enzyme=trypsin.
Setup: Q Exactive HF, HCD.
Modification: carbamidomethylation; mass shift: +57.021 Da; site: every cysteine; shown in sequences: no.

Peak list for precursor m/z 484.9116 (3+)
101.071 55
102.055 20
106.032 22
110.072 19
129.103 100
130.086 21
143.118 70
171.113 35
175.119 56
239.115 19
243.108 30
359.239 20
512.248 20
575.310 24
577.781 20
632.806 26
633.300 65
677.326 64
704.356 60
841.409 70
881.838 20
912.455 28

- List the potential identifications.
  {"VAQNQAHESELAR": "99%"}

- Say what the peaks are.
  * 101.071 = imm Q
* 102.055 = imm E
* 110.072 = imm H
* 143.118 = a2
* 171.113 = b2
* 175.119 = y1
* 243.108 = internal-QN
* 359.239 = y3
* 512.248 = y9-17^2
* 575.310 = y5
* 577.781 = y10^2
* 632.806 = y11-18^2
* 633.300 = y11-17^2
* 677.326 = y12^2
* 704.356 = y6
* 841.409 = y7
* 912.455 = y8